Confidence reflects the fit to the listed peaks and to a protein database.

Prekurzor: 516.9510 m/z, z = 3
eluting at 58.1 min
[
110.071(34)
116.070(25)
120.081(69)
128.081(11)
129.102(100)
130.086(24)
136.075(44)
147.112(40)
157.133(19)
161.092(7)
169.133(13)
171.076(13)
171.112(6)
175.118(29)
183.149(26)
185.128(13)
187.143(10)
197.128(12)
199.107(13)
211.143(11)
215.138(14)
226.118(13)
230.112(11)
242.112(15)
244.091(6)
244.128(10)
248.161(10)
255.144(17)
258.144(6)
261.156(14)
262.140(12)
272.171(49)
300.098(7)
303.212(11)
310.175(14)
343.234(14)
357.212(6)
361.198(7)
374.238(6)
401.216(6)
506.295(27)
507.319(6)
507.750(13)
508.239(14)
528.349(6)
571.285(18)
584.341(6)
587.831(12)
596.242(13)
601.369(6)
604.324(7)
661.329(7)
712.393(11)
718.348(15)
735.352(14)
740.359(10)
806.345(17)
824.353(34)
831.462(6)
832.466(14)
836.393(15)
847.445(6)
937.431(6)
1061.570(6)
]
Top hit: KKDTEFAQQVLNK
Est. probability: 90%
Mods: none
Formula: C68H113N19O22
Theoretical neutral mass: 1547.8308 Da
Error: +0.3 ppm
Share of listed intensity explained: 28%
From protein: Superkiller protein 3 (SKI3, P17883)
Residues: 1032-1044
Order not shown by the fragments: D3-Q8, Q9-V10
Peak identities: imm(F) (120.081) | b(2)^2 (129.102) | y(1)-NH3 (130.086) | y(1) (147.112) | y(2)-NH3 (244.128) | y(2) (261.156) | y(3)-NH3 (357.212) | y(3) (374.238) | y(5)-NH3 (584.341) | y(5) (601.369) | y(6)-NH3 (712.393)

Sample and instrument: The sample originates from Saccharomyces cerevisiae. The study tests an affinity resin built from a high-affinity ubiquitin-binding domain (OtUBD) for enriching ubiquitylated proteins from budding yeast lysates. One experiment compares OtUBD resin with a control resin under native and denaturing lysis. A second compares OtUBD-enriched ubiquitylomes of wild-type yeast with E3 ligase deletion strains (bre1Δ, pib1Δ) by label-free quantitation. Sample conditions: material: whole cell lysate, affinity pulldown eluate; medium: YPD; time: mid-exponential phase. The protease used was trypsin. Recorded on Q Exactive.